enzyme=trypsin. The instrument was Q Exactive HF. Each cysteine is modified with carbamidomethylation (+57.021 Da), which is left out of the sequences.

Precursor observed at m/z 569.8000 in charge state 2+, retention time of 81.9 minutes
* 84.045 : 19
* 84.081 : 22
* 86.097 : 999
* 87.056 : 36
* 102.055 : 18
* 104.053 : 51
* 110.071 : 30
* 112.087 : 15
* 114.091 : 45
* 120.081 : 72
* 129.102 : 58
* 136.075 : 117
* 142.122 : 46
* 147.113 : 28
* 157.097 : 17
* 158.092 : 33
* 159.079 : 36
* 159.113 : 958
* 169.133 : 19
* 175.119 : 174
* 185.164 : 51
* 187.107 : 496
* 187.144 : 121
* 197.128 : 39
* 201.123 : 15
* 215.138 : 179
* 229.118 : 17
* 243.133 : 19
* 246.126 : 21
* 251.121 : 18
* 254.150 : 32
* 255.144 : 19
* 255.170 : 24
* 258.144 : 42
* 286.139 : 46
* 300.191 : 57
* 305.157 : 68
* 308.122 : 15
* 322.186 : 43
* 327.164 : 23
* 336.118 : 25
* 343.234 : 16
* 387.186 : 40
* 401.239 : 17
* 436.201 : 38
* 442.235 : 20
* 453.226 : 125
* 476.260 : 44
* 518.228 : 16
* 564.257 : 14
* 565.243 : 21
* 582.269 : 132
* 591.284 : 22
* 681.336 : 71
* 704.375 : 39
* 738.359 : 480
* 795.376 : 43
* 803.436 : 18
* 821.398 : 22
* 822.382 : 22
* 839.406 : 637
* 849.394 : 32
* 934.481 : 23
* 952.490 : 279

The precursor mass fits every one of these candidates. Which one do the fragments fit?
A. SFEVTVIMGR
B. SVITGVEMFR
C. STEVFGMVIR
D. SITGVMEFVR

It's B: SVITGVEMFR. b and y ions matched: 3 for A, 11 for B, 2 for C and 3 for D.

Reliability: 0.99
Interpreted peaks:
E-H2O immonium: 84.045
L/I immonium: 86.097
E immonium: 102.055
M immonium: 104.053
R-NH3 immonium: 112.087
F immonium: 120.081
internal-GV-CO: 129.102
internal-GV: 157.097
y1-NH3: 158.092
a2: 159.113
y1: 175.119
b2: 187.107
internal-IT-CO: 187.144
internal-IT-H2O: 197.128
internal-VE-CO: 201.123
internal-IT: 215.138
internal-VE: 229.118
internal-TGV: 258.144
internal-GVE: 286.139
b3: 300.191
y2-NH3: 305.157
y2: 322.186
internal-TGVE: 387.186
b4: 401.239
y3-NH3: 436.201
y3: 453.226
y4-H2O: 564.257
y4-NH3: 565.243
y4: 582.269
y5: 681.336
y6: 738.359
y7-H2O: 821.398
y7-NH3: 822.382
y7: 839.406
y8-H2O: 934.481
y8: 952.490